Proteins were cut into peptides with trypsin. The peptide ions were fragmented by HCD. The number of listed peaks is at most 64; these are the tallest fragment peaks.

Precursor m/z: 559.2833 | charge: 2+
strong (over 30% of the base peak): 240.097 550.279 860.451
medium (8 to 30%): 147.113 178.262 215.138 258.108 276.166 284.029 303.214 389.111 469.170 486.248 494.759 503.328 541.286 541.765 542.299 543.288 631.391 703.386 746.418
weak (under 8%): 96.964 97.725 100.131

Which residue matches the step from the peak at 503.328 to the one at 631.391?
The gap comes to 128.063. The residue that fits is glutamine (Q), residue mass 128.059.

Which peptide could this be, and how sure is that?
EQNDQSLRK - high

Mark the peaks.
147.113: y1, 240.097: b2-H2O, 258.108: b2, 303.214: y2, 469.170: b4-H2O, 486.248: y8-NH3 2+, 494.759: y8 2+, 503.328: y4, 550.279: parent-H2O 2+, 631.391: y5, 746.418: y6, 860.451: y7

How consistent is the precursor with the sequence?
Calculated m/z 559.2835 implies an error of -0.3 ppm.

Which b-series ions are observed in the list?
b2.

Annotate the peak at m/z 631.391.
At m/z 631.391: y5, corresponding to the last 5 residues (QSLRK), charge 1+.